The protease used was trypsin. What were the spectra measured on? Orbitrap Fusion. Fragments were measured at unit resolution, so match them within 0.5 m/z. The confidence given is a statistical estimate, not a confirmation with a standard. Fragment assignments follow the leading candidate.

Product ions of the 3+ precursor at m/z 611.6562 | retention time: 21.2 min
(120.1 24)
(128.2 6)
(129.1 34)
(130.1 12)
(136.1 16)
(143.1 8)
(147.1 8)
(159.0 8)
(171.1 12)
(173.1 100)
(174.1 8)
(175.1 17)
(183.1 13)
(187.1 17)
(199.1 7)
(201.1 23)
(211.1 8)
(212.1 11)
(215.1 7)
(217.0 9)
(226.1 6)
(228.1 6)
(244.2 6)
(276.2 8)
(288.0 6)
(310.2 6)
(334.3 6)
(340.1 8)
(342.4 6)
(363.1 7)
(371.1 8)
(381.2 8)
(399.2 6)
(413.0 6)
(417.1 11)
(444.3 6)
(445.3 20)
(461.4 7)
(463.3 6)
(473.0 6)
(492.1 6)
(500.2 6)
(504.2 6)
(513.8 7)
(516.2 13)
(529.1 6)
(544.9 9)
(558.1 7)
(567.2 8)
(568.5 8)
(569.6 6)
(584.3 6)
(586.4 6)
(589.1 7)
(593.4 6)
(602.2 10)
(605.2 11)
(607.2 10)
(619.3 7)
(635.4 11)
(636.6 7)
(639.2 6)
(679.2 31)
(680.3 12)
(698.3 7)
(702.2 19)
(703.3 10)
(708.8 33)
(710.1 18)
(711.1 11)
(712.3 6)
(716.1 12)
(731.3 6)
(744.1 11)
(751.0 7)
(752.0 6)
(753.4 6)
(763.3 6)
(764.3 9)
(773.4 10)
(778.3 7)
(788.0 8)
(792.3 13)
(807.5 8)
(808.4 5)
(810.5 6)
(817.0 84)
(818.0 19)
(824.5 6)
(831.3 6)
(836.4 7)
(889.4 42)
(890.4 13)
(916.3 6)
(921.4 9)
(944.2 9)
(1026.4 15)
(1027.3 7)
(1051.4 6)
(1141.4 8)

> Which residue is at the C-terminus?
It is arginine (R).

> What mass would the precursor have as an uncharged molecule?
Computed: 1831.947 Da. Method: (m/z − 1.00728) × 3.

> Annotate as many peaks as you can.
y1 +R = 175.1, y3 +LE = 417.1, y4 +V = 516.2, y5 +Y = 679.2, y5 2+ = 340.1, y6 +L = 792.3, y7 +P = 889.4, y7 2+ = 445.3, y8 +H = 1026.4, y8 2+ = 513.8, y9 +D = 1141.4, y10 2+ +K = 635.4, y12 2+ +EF = 773.4, y13 2+ +S = 817.0, y13 3+ = 544.9, b2 +SI = 201.1, b3 +S = 288.0, b8 = 944.2, y12-H2O 2+ = 764.3, b2-H2O = 183.1, a2 = 173.1, y11 2+ or b12 2+ = 708.8, immonium F = 120.1, immonium Y = 136.1, y5 M+1 = 680.3, y7 M+1 = 890.4, y8 M+1 = 1027.3

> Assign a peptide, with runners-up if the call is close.
1. SISEFKDHPLYVLER [99%]